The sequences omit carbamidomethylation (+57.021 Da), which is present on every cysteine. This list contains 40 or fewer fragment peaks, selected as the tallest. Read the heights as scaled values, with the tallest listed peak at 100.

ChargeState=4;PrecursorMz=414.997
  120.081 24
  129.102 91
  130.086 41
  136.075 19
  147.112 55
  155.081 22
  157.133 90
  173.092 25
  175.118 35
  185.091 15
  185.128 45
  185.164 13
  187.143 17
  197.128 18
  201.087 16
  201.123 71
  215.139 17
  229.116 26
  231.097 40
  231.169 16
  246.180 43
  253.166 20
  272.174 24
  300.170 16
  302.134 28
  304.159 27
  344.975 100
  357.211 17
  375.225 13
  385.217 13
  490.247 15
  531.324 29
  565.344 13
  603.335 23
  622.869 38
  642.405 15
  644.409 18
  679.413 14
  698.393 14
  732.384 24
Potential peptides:
1) VEAIIRPFKLDEVK 0.99
Modifications: none
Elemental formula: C77H129N19O21
Matched intensity: 39%
Cleavages seen: 8 of 13
Measured neutral mass: 1655.959 Da
Order taken from the database: V1-E2, I5-K9
Fragment annotation: 129.10 [y1-H2O], 201.12 [a2], 147.11 [y1], 246.18 [y2], 130.09 [y1-NH3], 622.87 [y10 2+], 229.12 [b2], 120.08 [F immonium], 603.34 [y5], 357.21 [y3-H2O], 490.25 [y4], 679.41 [y11 2+], 375.23 [y3]

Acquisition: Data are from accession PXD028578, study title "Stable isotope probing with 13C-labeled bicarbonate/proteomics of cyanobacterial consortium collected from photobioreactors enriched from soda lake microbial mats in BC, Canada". Proteolysis: trypsin. Precursors were fragmented using HCD; instrument: Q Exactive.